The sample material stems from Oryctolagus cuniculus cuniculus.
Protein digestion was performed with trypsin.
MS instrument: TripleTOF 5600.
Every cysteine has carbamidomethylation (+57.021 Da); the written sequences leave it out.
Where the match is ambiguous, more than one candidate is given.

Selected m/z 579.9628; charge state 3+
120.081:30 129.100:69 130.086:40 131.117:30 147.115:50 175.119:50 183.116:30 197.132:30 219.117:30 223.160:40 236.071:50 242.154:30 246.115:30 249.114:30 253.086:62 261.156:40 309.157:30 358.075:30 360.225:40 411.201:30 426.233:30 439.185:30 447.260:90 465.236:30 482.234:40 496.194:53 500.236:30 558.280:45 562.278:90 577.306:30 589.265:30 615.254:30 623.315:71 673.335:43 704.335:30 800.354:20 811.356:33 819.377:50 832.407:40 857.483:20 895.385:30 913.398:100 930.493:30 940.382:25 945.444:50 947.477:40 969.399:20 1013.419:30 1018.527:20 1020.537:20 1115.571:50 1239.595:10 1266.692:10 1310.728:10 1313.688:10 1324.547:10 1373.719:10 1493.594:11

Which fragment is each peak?
  447.260 y5
  562.278 y6
  623.315 b6
  147.115 y1
  819.377 y8
  1115.571 y11
  558.280 y11^2
  130.086 y1-NH3
  261.156 y3
  360.225 y4
  947.477 y9
  426.233 internal PAKE
  465.236 y9-H2O^2
  1018.527 y10

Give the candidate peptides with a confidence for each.
ASVDHIPAKEQDSVGGK
Match confidence: 0.99